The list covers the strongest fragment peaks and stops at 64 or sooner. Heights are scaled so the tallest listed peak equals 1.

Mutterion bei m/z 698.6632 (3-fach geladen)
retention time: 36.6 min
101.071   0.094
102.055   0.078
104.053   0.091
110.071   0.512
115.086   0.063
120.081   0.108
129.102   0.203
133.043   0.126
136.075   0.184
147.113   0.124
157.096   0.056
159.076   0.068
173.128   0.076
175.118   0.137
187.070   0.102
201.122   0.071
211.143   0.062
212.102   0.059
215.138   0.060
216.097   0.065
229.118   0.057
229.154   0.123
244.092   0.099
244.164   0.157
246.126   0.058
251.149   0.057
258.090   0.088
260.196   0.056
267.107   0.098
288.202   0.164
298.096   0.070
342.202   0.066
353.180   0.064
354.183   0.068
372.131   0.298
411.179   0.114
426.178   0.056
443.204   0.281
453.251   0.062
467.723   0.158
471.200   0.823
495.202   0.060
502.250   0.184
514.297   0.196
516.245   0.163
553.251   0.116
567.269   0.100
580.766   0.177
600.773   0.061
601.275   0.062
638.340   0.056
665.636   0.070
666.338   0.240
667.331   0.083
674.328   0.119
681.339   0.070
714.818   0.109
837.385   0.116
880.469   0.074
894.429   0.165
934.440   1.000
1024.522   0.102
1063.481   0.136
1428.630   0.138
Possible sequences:
* VGVC(+57.02)HIPMHEPYC(+57.02)PELR (prob. 0.99)
Modified residues: carbamidomethylation on C4 and carbamidomethylation on C13 | Formula: C91H140N26O25S3 | Calculated monoisotopic mass: 2092.9645 Da | Precursor error: +1.6 ppm | Intensity explained: 58% | Bond coverage: 12 of 16 | Protein: S-methyl-5'-thioadenosine phosphorylase (LOC116299159, A0A6P8I522) | Protein positions: 129-145 | Cleavage: one end was not made by the enzyme | Order not shown by the fragments: V3-H5, P7-M8, P14-E15
Fragment ions: 102.055 -> Imm-E, 104.053 -> Imm-M, 110.071 -> Imm-H, 129.102 -> a2, 133.043 -> Imm-C(cam), 136.075 -> Imm-Y, 157.096 -> b2, 175.118 -> y1, 211.143 -> IP internal, 251.149 -> HI internal, 258.090 -> C(+57.02)P internal, 267.107 -> HE internal, 288.202 -> y2, 298.096 -> C(+57.02)H internal, 411.179 -> C(+57.02)HI internal, 467.723 -> y7++, 495.202 -> PMHE internal, 514.297 -> y4, 516.245 -> b9++, 553.251 -> b5, 580.766 -> b10++, 600.773 -> y9++, 601.275 -> y9++ isotope, 638.340 -> a6, 665.636 -> y16+++, 666.338 -> b6, 674.328 -> y5, 714.818 -> y11++, 837.385 -> y6, 894.429 -> b8, 934.440 -> y7, 1063.481 -> y8, 1428.630 -> y11

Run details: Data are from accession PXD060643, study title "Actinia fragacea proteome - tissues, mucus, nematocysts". organism=Actinia fragacea. Sample conditions: extract: SDT buffer protein extract, trypsin digest. The digest was prepared with trypsin. The instrument used was Q Exactive HF.